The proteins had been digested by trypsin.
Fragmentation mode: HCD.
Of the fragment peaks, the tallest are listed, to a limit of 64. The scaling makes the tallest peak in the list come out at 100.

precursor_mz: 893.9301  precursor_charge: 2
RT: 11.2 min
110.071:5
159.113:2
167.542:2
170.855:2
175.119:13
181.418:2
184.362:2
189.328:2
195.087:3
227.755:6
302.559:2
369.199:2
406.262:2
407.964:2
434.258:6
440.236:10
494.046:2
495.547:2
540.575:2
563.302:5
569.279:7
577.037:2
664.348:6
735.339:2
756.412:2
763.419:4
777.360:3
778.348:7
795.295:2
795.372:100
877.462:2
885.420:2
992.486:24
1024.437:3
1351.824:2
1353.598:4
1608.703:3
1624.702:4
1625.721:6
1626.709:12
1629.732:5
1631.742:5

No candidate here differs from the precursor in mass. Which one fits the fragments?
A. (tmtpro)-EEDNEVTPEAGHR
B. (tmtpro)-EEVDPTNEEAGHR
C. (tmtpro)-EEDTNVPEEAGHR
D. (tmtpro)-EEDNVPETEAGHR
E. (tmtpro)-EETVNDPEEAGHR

E fits best. b and y ions matched in the spectrum: 7 for A, 7 for B, 9 for C, 7 for D and 13 for E.

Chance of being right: 0.99
Peak identities:
795.372  y7
992.486  b6
175.119  y1
440.236  y4
778.348  y7-NH3
569.279  y5
664.348  b3
434.258  b1
563.302  b2
110.071  immonium H
1353.598  y12
763.419  b4
777.360  y7-H2O
195.087  internal GH
1024.437  y9
877.462  b5
406.262  a1
885.420  p-NH3++
369.199  y3